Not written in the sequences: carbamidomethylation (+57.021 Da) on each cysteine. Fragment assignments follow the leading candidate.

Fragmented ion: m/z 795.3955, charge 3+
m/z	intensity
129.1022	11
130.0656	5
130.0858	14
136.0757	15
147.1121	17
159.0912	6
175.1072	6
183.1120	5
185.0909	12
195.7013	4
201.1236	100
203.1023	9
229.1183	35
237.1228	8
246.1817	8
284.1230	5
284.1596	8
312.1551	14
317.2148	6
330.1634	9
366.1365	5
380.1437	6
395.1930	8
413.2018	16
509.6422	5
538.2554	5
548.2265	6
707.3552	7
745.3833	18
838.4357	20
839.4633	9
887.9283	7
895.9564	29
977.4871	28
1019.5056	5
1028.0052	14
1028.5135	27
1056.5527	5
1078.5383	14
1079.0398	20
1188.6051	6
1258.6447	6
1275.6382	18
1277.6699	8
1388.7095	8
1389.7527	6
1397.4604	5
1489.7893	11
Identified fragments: 147.1121 = y1 +K; 246.1817 = y2 +V; 317.2148 = y3 +A; 745.3833 = y7; 1188.6051 = y10 +WTR; 1275.6382 = y11 +S; 1388.7095 = y12 +I; 1489.7893 = y13 +T; 838.4357 = y15^2 +SV; 895.9564 = y16^2 +D; 977.4871 = y17^2 +Y; 1028.0052 = y18^2 +T; 1078.5383 = y19^2 +T; 229.1183 = b2 +DL; 330.1634 = b3 +T; 129.1022 = y1-H2O; 130.0858 = y1-NH3; 1019.5056 = y18-NH3^2; 312.1551 = b3-H2O; 413.2018 = b4-H2O; 201.1236 = a2; 175.1072 = int. TT-CO; 185.0909 = int. TT-H2O; 203.1023 = int. TT; 380.1437 = int. TYD; 136.0757 = immonium Y; 159.0912 = immonium W; 1028.5135 = y18^2 13C; 1079.0398 = y19^2 13C
Putative peptide: DLTTYDSVTISWTRQNGEAVK
ID confidence: firm, 99%
Alternative assignments: none found
Modified residues: none; Formula: C103H162N28O37; Theoretical neutral mass: 2383.1656 Da; Precursor error: -0.4 ppm; Intensity explained: 82%; Protein: Immunoglobulin heavy constant mu (IGHM, P01871); Residues: 248-268; Precursor neutral mass: 2383.165 Da; Order not fixed by the main ion series: D1-L2, S7-V8, W12-R14, Q15-E18

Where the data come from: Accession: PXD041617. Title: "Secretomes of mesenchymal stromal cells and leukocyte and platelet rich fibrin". Sample from Homo sapiens. The study compares the secreted proteome of human bone marrow mesenchymal stromal cells with that of leukocyte- and platelet-rich fibrin, an established growth-factor therapy, in the context of wound healing and regeneration. Conditioned media from three donors per group were analysed by label-free quantitative proteomics, with an additional pooled sample per group. Sample conditions: material: L-PRF conditioned medium; extract: conditioned medium, 3 kDa ultrafiltration. The digesting enzyme was trypsin. The spectra come from LTQ Orbitrap Elite, and fragmentation was by HCD.